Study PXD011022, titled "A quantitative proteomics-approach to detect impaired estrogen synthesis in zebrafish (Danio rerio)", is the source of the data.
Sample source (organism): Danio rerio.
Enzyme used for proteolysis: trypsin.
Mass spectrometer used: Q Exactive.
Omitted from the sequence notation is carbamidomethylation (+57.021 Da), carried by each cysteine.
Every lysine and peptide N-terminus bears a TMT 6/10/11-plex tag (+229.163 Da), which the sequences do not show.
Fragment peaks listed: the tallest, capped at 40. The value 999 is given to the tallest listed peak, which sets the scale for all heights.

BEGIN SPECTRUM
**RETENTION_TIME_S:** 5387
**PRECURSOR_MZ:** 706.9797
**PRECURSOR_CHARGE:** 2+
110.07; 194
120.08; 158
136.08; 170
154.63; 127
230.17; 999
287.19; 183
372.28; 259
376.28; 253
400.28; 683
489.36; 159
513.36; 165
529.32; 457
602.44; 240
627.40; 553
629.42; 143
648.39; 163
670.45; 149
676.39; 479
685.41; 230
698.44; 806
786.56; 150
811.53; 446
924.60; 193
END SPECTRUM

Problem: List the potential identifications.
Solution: GLLNAIIIK [0.99]

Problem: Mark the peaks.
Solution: 230.17 is whole tag, 287.19 is b1, 372.28 is a2, 376.28 is y1, 400.28 is b2, 489.36 is y2, 513.36 is b3, 602.44 is y3, 627.40 is b4, 670.45 is a5, 698.44 is b5, 786.56 is y5, 811.53 is b6, 924.60 is b7

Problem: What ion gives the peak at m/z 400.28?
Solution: Peak m/z 400.28 -> b2: the first 2 residues (GL), charge 1+.

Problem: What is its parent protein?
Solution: Ornithine aminotransferase, mitochondrial isoform X1 (oat, A0AC58GW67), residues 380 to 388.

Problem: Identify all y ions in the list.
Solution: y1, y2, y3 and y5.